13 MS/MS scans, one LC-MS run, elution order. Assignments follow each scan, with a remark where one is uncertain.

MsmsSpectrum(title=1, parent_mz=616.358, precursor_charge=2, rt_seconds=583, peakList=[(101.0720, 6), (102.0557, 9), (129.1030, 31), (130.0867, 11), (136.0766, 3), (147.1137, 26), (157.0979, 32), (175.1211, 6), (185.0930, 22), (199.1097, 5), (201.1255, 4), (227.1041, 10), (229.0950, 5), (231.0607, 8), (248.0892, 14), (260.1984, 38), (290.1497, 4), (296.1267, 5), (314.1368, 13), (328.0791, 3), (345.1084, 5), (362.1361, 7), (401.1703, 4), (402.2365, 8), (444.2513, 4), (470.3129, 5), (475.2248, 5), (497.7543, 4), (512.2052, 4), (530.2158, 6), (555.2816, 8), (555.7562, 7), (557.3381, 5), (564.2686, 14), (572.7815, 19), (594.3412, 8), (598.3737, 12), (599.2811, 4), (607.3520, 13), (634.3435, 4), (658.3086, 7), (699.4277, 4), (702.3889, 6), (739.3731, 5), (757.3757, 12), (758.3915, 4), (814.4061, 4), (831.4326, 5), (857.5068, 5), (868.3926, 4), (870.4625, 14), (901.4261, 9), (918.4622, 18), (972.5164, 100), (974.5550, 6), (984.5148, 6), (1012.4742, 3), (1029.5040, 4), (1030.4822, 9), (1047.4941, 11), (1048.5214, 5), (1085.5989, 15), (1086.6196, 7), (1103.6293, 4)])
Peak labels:
ion	m/z
y1+ +K	147.1137
y2+ +L	260.1984
y6+	634.3435
y9+ +LVQ	974.5550
b4+	470.3129
b5+ +Q	598.3737
b6+ +T	699.4277
b9+ +GTD	972.5164
b10+ +L	1085.5989
y1-H2O+	129.1030
y1-NH3+	130.0867
p-H2O++	607.3520
immonium Q	101.0720
ID: TRLVQTGTDLK (confident)
Monoisotopic mass: 1230.6932 Da
Probably co-isolated: SPESEKVLNND [z=2] - b2+ 185.0930, y2+ 248.0892, b3+ 314.1368, b4+ 401.1703, b5+ 530.2158, b6+ 658.3086, b7+ 757.3757, b8+ 870.4625, y8+ 918.4622, y9+ 1047.4941

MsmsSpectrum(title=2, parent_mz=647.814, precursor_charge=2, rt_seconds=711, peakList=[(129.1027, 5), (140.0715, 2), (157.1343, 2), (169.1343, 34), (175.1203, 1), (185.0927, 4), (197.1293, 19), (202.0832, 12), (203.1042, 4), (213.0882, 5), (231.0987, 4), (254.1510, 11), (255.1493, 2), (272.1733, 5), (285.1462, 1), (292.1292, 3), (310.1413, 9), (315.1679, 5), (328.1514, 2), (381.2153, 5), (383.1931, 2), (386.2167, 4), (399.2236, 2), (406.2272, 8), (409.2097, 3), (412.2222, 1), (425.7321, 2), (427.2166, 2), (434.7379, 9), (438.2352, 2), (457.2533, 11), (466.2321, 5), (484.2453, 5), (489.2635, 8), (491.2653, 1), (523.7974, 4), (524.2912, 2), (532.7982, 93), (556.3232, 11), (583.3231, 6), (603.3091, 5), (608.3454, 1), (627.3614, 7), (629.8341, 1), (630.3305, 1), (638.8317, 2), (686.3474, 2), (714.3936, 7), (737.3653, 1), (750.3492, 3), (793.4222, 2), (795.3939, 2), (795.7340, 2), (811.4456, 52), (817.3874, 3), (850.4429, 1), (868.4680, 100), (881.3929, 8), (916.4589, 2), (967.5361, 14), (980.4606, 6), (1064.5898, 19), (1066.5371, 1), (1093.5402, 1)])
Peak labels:
ion	m/z
y7+	603.3091
y8+ +M[+15.9949]	750.3492
y9+ +M	881.3929
y10+ +V	980.4606
y11+ +I	1093.5402
b2+ +SN	202.0832
b3+ +I	315.1679
y1-H2O+	129.1027
y8-CH4SO+	686.3474
y9-CH4SO+	817.3874
y10-CH4SO+	916.4589
ID: SNIVMM[+15.9949]GPTGSGK (fairly confident)
Monoisotopic mass: 1293.6057 Da
Probably co-isolated: ETPVGPSAVANPR [z=2] - y1+ 175.1203, b2+ 231.0987, y2+ 272.1733, b3+ 328.1514, y3+ 386.2167, y4+ 457.2533, b5+ 484.2453, y5+ 556.3232, y6+ 627.3614, y7+ 714.3936, y8+ 811.4456, y9+ 868.4680, y10+ 967.5361, y11+ 1064.5898

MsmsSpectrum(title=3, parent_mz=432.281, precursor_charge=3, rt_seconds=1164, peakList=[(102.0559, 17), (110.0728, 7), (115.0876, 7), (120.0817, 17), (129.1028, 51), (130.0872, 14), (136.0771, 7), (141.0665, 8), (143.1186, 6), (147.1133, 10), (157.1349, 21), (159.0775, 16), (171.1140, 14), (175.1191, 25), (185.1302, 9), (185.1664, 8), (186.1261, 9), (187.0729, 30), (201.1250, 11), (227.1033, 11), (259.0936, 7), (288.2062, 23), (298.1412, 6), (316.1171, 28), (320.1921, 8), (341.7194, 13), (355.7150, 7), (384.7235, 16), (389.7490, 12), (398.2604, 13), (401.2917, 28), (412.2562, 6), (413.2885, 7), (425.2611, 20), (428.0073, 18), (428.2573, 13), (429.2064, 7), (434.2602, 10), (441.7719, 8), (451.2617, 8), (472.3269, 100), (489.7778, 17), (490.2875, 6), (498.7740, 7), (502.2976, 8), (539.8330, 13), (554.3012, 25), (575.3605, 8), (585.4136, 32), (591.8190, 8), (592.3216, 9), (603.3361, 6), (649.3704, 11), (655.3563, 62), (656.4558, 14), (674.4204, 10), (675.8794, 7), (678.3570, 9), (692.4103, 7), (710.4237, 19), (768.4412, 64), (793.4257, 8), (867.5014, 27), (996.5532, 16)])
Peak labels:
ion	m/z
y1+ +R	175.1191
y2+ +L	288.2062
y3+ +I	401.2917
y4+ +A	472.3269
y5+ +L	585.4136
y6+ +A	656.4558
y8++ +PE	441.7719
b2+ +GK	186.1261
b4+ +KV	413.2885
b6++ +PE	320.1921
b7+ +A	710.4237
b7++	355.7150
b8++ +L	412.2562
b7-H2O+	692.4103
int(PEA)	298.1412
immonium E	102.0559
ID: GKKVPEALAILR (confident)
Monoisotopic mass: 1293.8133 Da
Probably co-isolated: IGEEVLTEHIR [z=3] - b2+ 171.1140, y3+ 425.2611, y5+ 655.3563, y6+ 768.4412, y8+ 996.5532

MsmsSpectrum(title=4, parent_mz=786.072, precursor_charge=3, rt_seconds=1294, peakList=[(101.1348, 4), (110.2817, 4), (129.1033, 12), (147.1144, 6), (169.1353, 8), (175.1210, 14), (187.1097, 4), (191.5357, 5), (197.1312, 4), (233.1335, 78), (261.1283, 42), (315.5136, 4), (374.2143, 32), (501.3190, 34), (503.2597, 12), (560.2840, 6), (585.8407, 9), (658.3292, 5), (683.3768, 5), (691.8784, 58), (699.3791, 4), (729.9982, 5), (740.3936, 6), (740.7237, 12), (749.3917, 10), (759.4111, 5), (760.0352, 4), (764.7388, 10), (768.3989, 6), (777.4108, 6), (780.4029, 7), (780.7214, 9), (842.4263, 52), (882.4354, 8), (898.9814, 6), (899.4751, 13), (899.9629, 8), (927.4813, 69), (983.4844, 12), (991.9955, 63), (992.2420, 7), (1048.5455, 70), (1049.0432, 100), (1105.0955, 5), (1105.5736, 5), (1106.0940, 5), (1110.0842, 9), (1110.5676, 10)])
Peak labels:
ion	m/z
y1+ +R	175.1210
y4+ +TPK	501.3190
y10++	585.8407
y12++ +PD	691.8784
y13++ +D	749.3917
y15++ +GE	842.4263
y16++ +I	898.9814
y17++ +G	927.4813
y18++ +E	991.9955
y19++ +L	1048.5455
y20++ +I	1105.0955
b2+ +M[+15.9949]I	261.1283
b3+ +L	374.2143
b4+ +E	503.2597
b5+ +G	560.2840
y12-NH3++	683.3768
y13-H2O++	740.3936
y18-NH3++	983.4844
b2-CH4SO+	197.1312
a2+	233.1335
p-CH4SO+++	764.7388
p-NH3+++	780.4029
y16++ isotope	899.4751
y19++ isotope	1049.0432
ID: M[+15.9949]ILEGIGEDPDREGLVDTPKR (confident)
Monoisotopic mass: 2355.1740 Da

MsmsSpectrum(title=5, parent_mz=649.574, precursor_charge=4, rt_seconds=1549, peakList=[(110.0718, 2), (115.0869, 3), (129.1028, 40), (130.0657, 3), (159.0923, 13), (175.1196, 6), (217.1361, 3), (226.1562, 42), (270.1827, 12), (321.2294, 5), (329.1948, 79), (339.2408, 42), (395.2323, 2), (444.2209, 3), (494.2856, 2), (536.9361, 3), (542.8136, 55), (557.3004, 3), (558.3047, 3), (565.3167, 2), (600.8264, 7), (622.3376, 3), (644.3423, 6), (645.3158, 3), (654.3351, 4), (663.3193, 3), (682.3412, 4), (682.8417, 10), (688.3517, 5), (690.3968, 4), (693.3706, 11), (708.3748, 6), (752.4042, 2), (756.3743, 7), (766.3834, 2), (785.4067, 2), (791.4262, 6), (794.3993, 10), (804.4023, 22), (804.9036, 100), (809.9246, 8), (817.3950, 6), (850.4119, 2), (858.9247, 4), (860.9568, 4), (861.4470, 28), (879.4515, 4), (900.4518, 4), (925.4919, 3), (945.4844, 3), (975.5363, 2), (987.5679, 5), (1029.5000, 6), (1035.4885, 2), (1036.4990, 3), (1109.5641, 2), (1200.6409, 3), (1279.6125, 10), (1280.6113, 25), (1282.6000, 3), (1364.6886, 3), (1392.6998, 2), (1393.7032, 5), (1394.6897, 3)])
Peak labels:
ion	m/z
y1+ +R	175.1196
y5+	663.3193
y6+ +K	791.4262
y8+ +AL	975.5363
y10+ +PQ	1200.6409
y10++	600.8264
y11++ +S	644.3423
y13++ +GA	708.3748
y15++ +GD	794.3993
y16++ +E	858.9247
b6+	565.3167
b7+ +G	622.3376
b8+ +A	693.3706
b9+ +W	879.4515
y15-H2O++	785.4067
y16-NH3++	850.4119
b9-H2O+	861.4470
p-NH3++++	645.3158
immonium H	110.0718
immonium W	159.0923
ID: VHSAGIGAWEGDGASPQALKVMEER (fairly confident)
Monoisotopic mass: 2594.2547 Da
Probably co-isolated: PKIPFGPTYKEMLDPGR [z=3] - b2+ 226.1562, y3+ 329.1948, b3+ 339.2408, y4+ 444.2209, y6+ 688.3517, y7+ 817.3950, y8+ 945.4844

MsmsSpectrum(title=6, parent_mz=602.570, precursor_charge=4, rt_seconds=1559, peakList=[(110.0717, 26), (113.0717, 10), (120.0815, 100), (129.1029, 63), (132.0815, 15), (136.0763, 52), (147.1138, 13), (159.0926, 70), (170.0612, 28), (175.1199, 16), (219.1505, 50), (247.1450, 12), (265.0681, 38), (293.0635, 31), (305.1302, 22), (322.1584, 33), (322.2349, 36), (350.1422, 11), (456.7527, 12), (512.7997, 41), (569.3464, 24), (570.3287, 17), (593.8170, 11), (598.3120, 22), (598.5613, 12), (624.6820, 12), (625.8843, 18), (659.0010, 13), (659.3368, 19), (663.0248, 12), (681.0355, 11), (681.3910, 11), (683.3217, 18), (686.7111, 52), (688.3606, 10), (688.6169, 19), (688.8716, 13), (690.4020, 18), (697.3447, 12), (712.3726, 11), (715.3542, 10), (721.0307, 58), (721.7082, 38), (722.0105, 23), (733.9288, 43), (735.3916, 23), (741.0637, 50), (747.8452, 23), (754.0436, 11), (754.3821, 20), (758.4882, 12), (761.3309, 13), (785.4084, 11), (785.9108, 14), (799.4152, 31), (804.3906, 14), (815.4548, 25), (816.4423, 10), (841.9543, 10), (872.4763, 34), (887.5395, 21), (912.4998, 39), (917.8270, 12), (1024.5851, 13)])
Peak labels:
ion	m/z
y1+ +K	147.1138
y5++	322.2349
y6+ +D	758.4882
y7+ +E	887.5395
y8+ +H	1024.5851
y8++	512.7997
y9++ +L	569.3464
y10++ +L	625.8843
y11++ +E	690.4020
y12++ +S	733.9288
y13++ +Y	815.4548
y14++ +N	872.4763
y15+++ +K	624.6820
y16+++ +D	663.0248
y17+++ +A	686.7111
y18+++ +Y	741.0637
b18+++	754.3821
y1-H2O+	129.1029
y11-H2O++	681.3910
b6-NH3+	761.3309
b11-H2O++	683.3217
a2+	322.1584
p-NH3++++	598.3120
immonium H	110.0717
immonium Y	136.0763
immonium W	159.0926
p-NH3++++ isotope	598.5613
ID: WYADKNYSELLHEDLKVRK (confident)
Monoisotopic mass: 2406.2332 Da

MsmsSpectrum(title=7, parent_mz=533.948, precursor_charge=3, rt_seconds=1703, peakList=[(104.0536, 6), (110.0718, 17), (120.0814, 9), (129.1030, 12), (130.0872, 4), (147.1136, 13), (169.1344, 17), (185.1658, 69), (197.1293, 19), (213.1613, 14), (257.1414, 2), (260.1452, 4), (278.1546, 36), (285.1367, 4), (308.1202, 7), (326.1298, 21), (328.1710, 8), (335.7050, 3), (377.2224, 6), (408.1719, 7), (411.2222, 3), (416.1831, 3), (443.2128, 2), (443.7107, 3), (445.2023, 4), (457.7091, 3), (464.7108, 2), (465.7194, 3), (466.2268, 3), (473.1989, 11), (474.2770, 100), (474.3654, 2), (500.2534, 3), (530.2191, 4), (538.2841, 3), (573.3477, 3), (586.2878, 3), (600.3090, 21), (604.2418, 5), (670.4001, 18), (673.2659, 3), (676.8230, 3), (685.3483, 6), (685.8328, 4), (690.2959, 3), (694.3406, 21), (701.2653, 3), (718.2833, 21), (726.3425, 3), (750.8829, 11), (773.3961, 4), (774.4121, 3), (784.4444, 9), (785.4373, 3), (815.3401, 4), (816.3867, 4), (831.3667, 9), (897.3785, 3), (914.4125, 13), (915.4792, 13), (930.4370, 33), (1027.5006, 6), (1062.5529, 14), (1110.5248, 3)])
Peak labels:
ion	m/z
y1+ +K	147.1136
y2+ +M	278.1546
y3+ +V	377.2224
y4+ +P	474.2770
y5+ +V	573.3477
y6+ +P	670.4001
y6++	335.7050
y7+ +N	784.4444
y8+ +M	915.4792
y9+ +F	1062.5529
y10++ +H	600.3090
y12++ +GM	694.3406
y13++ +I	750.8829
b2+ +VI	213.1613
b5+ +GMH	538.2841
b6+ +F	685.3483
b7+ +M	816.3867
b8+ +N	930.4370
b8++	465.7194
b9+ +P	1027.5006
y1-H2O+	129.1030
y1-NH3+	130.0872
y2-H2O+	260.1452
y12-NH3++	685.8328
a2+	185.1658
int(PV-CO)	169.1344
int(PV)	197.1293
int(HF-CO)	257.1414
int(HF)	285.1367
int(GMH)	326.1298
int(PVM)	328.1710
int(GMHF)	473.1989
int(HFMN)	530.2191
immonium M	104.0536
immonium H	110.0718
immonium F	120.0814
ID: VIGMHFMNPVPVMK (confident)
Monoisotopic mass: 1598.8135 Da

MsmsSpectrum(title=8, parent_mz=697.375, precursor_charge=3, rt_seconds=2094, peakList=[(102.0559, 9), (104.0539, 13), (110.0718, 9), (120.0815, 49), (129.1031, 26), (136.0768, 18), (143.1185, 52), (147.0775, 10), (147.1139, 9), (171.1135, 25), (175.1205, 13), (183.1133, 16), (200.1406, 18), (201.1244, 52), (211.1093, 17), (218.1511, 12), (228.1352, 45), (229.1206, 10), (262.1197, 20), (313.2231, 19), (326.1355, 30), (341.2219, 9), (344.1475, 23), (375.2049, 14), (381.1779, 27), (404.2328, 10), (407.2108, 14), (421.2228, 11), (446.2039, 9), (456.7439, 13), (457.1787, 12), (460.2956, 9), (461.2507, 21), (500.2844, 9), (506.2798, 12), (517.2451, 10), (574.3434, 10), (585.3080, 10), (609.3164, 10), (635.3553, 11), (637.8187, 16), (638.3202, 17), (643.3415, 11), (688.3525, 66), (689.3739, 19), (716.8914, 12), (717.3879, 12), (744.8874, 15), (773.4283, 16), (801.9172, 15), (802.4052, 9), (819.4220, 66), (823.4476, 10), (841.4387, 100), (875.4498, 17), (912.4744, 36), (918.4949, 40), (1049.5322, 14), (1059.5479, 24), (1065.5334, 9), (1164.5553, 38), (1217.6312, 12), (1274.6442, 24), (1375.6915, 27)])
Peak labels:
ion	m/z
y1+ +R	175.1205
y3+ +MT	407.2108
y4+ +V	506.2798
y5+ +H	643.3415
y7+ +PT	841.4387
y7++	421.2228
y8+ +A	912.4744
y8++	456.7439
y9+ +F	1059.5479
y11+ +GT	1217.6312
y11++	609.3164
y12+ +G	1274.6442
y12++	637.8187
y13+ +T	1375.6915
y13++	688.3525
y14++ +I	744.8874
y15++ +N	801.9172
y16++ +F	875.4498
b2+ +GI	171.1135
b3+ +G	228.1352
b4+ +L	341.2219
y7-H2O+	823.4476
b6-NH3+	585.3080
a2+	143.1185
a3+	200.1406
int(FN)	262.1197
int(LFN)	375.2049
immonium M	104.0539
immonium H	110.0718
immonium F	120.0815
y12++ isotope	638.3202
ID: GIGLFNITGGTFAPTHVMTR (fairly confident)
Monoisotopic mass: 2089.0779 Da
Probably co-isolated: EVDMVMNLGWAK [z=2] - y1+ 147.1139, y2+ 218.1511, b2+ 229.1206, b3+ 344.1475, y3+ 404.2328, y5+ 574.3434, y7+ 819.4220, y8+ 918.4949, y9+ 1049.5322

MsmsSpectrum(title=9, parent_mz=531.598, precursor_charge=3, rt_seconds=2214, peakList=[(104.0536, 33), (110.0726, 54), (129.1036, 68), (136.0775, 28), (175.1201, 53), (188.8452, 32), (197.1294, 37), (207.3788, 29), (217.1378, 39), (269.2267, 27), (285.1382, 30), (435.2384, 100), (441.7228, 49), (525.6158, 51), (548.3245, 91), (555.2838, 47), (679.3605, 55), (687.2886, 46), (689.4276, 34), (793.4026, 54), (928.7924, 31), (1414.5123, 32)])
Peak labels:
ion	m/z
y1+ +R	175.1201
y3+ +YP	435.2384
y4+ +I	548.3245
y5+ +M	679.3605
y6+ +N	793.4026
b2+ +FH	285.1382
b5+ +TDW	687.2886
immonium M	104.0536
immonium H	110.0726
immonium Y	136.0775
ID: FHTDWLNMIYPR (confident)
Monoisotopic mass: 1591.7606 Da

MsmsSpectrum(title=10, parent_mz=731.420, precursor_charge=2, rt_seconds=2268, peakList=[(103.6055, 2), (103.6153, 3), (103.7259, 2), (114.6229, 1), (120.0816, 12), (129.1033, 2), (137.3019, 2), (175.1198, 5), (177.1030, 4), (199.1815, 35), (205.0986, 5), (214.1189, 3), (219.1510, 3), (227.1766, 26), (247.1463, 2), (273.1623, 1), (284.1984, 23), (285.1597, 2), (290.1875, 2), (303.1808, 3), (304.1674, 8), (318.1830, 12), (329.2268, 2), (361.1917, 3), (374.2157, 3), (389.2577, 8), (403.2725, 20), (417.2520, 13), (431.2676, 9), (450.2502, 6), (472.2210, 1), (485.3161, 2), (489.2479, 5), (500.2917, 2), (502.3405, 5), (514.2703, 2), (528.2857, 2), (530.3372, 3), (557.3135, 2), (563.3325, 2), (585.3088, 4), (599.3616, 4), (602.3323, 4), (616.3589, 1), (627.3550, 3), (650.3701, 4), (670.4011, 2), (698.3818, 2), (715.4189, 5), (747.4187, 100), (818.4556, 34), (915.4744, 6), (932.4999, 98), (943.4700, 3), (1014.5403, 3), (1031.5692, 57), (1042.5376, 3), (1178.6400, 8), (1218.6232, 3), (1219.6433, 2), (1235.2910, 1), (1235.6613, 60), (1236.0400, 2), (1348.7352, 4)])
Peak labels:
ion	m/z
y1+ +R	175.1198
y2+ +Q	303.1808
y3+ +F	450.2502
y4+ +L	563.3325
y5+ +S	650.3701
y6+ +P	747.4187
y6++	374.2157
y7+ +A	818.4556
y8+ +N	932.4999
y9+ +V	1031.5692
y10+ +F	1178.6400
y11+ +G	1235.6613
y12+ +L	1348.7352
b2+ +IL	227.1766
b3+ +G	284.1984
b4+ +F	431.2676
b5+ +V	530.3372
b7+ +NA	715.4189
y8-NH3+	915.4744
y9-NH3+	1014.5403
y11-NH3+	1218.6232
b6-NH3+	627.3550
a2+	199.1815
a4+	403.2725
a5+	502.3405
int(GF-CO)	177.1030
int(GF)	205.0986
int(VN)	214.1189
int(FV-CO)	219.1510
int(FV)	247.1463
int(VNA)	285.1597
int(GFV)	304.1674
int(LGF)	318.1830
int(FVN)	361.1917
int(LGFV)	417.2520
immonium F	120.0816
ID: ILGFVNAPSLFQR (confident)
Monoisotopic mass: 1460.8140 Da

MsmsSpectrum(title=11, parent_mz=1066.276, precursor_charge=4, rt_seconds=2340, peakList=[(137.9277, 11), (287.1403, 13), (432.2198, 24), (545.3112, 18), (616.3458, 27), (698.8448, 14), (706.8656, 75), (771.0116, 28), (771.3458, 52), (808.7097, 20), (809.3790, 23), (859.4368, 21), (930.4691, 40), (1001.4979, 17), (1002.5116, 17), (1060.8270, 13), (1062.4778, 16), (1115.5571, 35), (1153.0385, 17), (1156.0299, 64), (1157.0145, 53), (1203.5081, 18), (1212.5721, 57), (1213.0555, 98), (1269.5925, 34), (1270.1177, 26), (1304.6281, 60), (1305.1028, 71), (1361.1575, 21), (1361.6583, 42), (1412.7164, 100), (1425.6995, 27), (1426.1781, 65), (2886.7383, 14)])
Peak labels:
ion	m/z
y3+ +EQR	432.2198
y4+ +L	545.3112
y5+ +A	616.3458
y7+ +QD	859.4368
y8+ +A	930.4691
y9+ +A	1001.4979
y10+ +N	1115.5571
y13+ +PSL	1412.7164
y13++	706.8656
b20++	1156.0299
b20+++	771.0116
b21++ +L	1212.5721
b21+++	808.7097
b23++ +LA	1304.6281
b24++ +L	1361.1575
b25++ +E	1425.6995
b20+++ isotope	771.3458
b24++ isotope	1361.6583
ID: IDYTGVMKGEHHPQGWTEEDLLALEPSLNAAQDALEQR (fairly confident)
Monoisotopic mass: 4261.0386 Da

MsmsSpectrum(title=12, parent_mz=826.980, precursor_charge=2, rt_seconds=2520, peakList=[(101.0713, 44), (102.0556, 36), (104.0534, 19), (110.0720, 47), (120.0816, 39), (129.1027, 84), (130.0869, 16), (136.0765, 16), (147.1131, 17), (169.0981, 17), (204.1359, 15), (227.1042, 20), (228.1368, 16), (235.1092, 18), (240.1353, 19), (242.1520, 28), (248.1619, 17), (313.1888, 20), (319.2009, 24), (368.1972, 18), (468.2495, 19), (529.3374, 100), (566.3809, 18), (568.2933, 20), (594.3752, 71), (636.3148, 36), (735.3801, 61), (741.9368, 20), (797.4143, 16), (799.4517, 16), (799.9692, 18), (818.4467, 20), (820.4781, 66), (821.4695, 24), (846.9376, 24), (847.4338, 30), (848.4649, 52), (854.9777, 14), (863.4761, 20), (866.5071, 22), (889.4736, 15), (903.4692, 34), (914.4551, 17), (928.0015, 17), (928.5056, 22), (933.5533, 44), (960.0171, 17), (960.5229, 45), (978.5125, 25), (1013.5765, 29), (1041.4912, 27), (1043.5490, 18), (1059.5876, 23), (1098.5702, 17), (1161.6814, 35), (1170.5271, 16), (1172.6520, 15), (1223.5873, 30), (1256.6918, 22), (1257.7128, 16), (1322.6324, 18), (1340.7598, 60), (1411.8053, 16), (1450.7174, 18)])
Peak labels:
ion	m/z
y7+	847.4338
y8+ +L	960.5229
y9+ +V	1059.5876
y10+ +I	1172.6520
y12+ +PA	1340.7598
y13+ +A	1411.8053
b2+ +QL	242.1520
b3+ +A	313.1888
a1+	101.0713
immonium E	102.0556
immonium F	120.0816
ID: QLAPAIVLFEVEAPR (fairly confident)
Monoisotopic mass: 1651.9297 Da
Probably co-isolated: LQEHQVLMEDVQKGGLLQETEQDLLDKFSLHPLATK [z=5] - y1+ 147.1131, y2+ 248.1619, y3+ 319.2009, y5+ 529.3374, b5+ 636.3148, b6+ 735.3801, b7+ 848.4649, y9+ 1013.5765

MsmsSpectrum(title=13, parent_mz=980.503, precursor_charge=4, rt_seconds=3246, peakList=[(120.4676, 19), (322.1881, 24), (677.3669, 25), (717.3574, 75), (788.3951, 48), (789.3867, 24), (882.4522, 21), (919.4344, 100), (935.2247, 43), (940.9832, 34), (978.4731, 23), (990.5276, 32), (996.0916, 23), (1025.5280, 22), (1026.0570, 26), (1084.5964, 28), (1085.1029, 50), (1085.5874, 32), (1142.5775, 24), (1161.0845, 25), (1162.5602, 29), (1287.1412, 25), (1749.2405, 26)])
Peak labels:
ion	m/z
y7+	717.3574
y8+ +A	788.3951
y9+ +M	919.4344
y12+ +GSV	1162.5602
b19++	1025.5280
b21++ +YA	1142.5775
b24++ +MTG	1287.1412
ID: VAKEQGHEVNIFLLDDAVAYAMTGLAGSVMAPTGDTAR (tentative)

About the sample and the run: Sampled organism(s): Acididesulfobacillus acetoxydans. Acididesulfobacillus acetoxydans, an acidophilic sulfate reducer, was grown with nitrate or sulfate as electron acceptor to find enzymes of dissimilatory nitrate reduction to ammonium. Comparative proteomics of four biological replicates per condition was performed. The proteins were cleaved with trypsin. MS2 spectra: HCD, acquired on Orbitrap Exploris 480.